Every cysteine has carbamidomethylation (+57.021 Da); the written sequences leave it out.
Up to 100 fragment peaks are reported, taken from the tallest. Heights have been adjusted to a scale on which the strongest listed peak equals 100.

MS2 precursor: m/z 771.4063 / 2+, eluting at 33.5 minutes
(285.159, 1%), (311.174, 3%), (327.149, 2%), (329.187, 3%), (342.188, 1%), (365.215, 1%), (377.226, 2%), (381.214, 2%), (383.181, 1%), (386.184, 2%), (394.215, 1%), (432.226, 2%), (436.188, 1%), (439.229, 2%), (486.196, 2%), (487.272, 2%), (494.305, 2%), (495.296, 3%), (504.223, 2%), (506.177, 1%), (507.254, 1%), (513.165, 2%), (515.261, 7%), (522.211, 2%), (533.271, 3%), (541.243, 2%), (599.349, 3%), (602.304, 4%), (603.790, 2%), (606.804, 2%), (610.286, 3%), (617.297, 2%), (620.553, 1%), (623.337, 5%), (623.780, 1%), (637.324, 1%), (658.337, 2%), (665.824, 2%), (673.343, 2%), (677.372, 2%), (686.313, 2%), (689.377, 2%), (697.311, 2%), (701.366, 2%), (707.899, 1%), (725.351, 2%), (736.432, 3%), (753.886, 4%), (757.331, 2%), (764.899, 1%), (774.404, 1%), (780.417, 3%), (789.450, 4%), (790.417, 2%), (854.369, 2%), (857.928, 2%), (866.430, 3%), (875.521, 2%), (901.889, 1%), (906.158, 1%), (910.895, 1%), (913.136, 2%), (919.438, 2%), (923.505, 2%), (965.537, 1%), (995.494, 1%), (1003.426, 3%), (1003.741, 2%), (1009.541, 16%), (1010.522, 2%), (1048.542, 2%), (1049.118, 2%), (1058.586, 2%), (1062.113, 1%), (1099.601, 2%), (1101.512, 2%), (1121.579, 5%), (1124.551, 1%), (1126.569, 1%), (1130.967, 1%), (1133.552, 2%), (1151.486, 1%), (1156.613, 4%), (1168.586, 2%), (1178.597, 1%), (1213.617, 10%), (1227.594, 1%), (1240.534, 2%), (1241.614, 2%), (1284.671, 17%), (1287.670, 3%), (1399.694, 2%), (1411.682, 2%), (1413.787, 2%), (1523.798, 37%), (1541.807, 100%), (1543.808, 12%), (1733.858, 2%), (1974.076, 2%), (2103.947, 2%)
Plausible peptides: {"EKAGFSWIEVTFK": "almost certain, 99%"}
Modified residues: none | Molecular formula: C74H108N16O20 | Theoretical neutral mass: 1540.7926 Da | Precursor mass error: +3.5 ppm | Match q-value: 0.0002 | Order not shown by the fragments: E1-K2, S6-W7, V10-K13
Fragment matches: 1541.807 precursor; 1284.671 y11; 1009.541 y8; 1213.617 y10; 515.261 b5-H2O; 623.337 y5; 1156.613 y9; 602.304 b6-H2O; 736.432 y6; 533.271 b5; 329.187 b3; 311.174 b3-H2O; 494.305 y4; 377.226 y3-H2O

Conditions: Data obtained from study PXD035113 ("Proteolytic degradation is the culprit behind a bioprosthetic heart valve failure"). The sample was obtained from Homo sapiens. Protease: trypsin. MS used: maXis.